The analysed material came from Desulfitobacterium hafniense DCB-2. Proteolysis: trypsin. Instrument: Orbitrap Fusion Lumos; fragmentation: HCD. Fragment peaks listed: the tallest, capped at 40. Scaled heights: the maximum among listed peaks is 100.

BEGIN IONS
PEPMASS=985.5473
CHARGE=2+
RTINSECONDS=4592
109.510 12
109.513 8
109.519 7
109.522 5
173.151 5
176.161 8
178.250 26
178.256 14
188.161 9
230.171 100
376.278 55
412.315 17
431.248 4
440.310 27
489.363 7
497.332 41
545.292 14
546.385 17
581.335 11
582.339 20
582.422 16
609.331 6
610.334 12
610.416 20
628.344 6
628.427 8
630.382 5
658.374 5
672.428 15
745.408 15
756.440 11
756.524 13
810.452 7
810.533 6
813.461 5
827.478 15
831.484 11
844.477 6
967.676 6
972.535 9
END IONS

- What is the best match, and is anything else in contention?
  (tmt)-SNNISVQYYPAQK(tmt) (firm)

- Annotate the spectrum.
  * 230.171 = cleaved tag
* 376.278 = y1+
* 431.248 = b2+
* 545.292 = b3+
* 630.382 = a4+
* 658.374 = b4+
* 672.428 = y4+
* 745.408 = b5+
* 844.477 = b6+
* 972.535 = b7+

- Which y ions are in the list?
  y1 and y4.